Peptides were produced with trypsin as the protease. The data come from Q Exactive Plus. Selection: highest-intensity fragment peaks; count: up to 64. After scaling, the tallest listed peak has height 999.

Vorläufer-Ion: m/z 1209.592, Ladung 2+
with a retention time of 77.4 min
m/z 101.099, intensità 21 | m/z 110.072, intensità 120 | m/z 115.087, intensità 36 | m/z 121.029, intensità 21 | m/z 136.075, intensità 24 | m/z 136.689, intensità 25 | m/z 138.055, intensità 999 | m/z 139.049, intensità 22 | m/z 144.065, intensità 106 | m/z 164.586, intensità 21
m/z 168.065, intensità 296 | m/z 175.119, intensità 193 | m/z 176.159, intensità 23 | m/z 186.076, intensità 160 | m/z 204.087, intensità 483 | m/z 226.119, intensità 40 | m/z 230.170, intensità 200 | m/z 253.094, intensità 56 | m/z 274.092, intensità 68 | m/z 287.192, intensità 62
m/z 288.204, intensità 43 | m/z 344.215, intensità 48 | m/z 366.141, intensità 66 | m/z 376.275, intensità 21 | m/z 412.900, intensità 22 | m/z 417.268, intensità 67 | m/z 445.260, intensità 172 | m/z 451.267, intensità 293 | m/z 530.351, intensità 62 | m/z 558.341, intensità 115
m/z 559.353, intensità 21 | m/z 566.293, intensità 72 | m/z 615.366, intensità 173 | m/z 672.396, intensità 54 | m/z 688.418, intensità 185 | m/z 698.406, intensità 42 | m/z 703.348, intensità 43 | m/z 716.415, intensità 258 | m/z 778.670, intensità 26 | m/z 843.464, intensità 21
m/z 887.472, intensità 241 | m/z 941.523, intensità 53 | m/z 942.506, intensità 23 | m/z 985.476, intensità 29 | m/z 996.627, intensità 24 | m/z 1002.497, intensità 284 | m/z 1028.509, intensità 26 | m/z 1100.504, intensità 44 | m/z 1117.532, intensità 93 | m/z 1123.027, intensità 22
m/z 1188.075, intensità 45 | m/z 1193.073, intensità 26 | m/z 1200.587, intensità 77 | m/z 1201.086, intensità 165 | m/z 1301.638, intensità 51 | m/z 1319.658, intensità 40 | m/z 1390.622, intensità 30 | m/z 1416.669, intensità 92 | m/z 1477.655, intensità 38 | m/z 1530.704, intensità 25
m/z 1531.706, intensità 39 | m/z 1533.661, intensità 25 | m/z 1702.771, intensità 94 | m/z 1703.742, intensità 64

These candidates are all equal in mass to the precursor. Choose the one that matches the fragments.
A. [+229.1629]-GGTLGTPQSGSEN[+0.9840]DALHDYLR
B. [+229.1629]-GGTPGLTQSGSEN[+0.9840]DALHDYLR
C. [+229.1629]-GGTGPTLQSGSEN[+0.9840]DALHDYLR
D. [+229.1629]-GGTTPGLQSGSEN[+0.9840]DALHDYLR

The answer is A, [+229.1629]-GGTLGTPQSGSEN[+0.9840]DALHDYLR.

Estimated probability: 0.99
Peak assignments: 451.267: y3; 1002.497: y8; 716.415: b6; 887.472: y7; 230.170: cleaved tag; 175.119: y1; 688.418: a6; 615.366: b5; 445.260: b3; 1201.086: precursor-NH3++; 110.072: imm(H); 558.341: b4; 1702.771: y15; 1117.532: y9; 1416.669: b13; 1200.587: precursor-H2O++; 566.293: y4; 417.268: a3; 530.351: a4; 287.192: b1; 253.094: int(HD); 941.523: b8; 1301.638: b12; 344.215: b2; 1100.504: y9-NH3; 288.204: y2; 703.348: y5; 698.406: b6-H2O; 226.119: int(PQ); 1531.706: b14; 1477.655: y13; 1390.622: y12; 985.476: y8-NH3; 136.075: imm(Y)